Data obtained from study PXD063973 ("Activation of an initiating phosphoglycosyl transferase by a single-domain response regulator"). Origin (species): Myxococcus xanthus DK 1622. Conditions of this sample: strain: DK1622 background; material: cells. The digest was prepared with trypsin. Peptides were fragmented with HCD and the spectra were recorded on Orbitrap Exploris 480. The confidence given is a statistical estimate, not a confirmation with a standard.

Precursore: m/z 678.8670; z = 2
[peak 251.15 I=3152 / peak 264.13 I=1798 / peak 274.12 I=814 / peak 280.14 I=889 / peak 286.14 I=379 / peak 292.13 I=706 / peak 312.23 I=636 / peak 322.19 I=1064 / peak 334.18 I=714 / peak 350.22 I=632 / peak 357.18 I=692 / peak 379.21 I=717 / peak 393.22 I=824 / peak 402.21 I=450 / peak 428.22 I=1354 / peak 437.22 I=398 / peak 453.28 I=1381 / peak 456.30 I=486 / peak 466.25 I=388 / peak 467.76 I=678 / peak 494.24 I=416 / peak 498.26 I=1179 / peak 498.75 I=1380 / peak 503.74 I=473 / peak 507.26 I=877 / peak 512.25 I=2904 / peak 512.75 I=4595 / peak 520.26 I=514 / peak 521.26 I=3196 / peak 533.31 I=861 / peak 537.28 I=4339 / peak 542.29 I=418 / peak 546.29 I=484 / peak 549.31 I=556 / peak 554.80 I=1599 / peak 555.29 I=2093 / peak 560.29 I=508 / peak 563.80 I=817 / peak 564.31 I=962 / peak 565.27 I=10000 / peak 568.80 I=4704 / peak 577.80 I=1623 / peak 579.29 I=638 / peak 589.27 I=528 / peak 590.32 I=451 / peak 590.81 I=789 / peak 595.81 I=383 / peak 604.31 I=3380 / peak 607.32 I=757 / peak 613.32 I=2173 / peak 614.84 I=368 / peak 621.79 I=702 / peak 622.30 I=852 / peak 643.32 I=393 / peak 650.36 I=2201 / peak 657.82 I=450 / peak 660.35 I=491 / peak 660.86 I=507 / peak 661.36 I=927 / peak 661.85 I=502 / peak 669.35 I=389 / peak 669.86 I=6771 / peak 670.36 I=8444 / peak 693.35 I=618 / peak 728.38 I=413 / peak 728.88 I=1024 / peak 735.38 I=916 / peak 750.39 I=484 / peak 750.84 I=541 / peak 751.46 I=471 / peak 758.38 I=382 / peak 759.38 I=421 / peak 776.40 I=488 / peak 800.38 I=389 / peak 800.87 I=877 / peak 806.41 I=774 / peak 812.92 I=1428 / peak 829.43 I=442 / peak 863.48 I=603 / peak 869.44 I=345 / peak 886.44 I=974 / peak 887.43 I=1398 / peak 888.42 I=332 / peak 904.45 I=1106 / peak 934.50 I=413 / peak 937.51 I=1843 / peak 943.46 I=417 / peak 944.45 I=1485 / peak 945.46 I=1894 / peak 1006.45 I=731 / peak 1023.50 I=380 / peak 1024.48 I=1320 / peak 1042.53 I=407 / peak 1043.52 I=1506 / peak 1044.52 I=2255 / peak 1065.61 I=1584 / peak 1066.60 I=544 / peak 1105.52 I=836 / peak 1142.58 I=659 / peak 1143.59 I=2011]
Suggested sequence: QYKGEGIQHLAL [confident]
Molecular formula: C61H97N17O18 | Monoisotopic mass: 1355.7197 Da | Precursor error: -0.2 ppm | Explained intensity: 49% | Bond coverage: 9 of 11 | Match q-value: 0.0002 | From protein: 4-hydroxyphenylpyruvate dioxygenase (hppD, Q1D8M0) | Location: 233-244 | Stretches of unproven order: G4-E5, G6-I7
Peak labels:
* 453.28 = y4
* 751.46 = y7
* 937.51 = y9
* 1065.61 = y10
* 533.31 = y10^2
* 614.84 = y11^2
* 292.13 = b2
* 776.40 = b7
* 904.45 = b8
* 521.26 = b9^2
* 577.80 = b10^2
* 613.32 = b11^2
* 564.31 = y5-NH3
* 274.12 = b2-H2O
* 402.21 = b3-H2O
* 589.27 = b5-NH3
* 758.38 = b7-H2O
* 759.38 = b7-NH3
* 886.44 = b8-H2O
* 887.43 = b8-NH3
* 1023.50 = b9-H2O
* 1024.48 = b9-NH3
* 512.25 = b9-H2O^2
* 512.75 = b9-NH3^2
* 568.80 = b10-H2O^2
* 604.31 = b11-H2O^2
* 264.13 = a2
* 669.86 = prec-H2O^2
* 670.36 = prec-NH3^2
* 251.15 = int(HL)
* 322.19 = int(HLA)
* 357.18 = int(GEGI)
* 379.21 = int(IQH)
* 428.22 = int(EGIQ)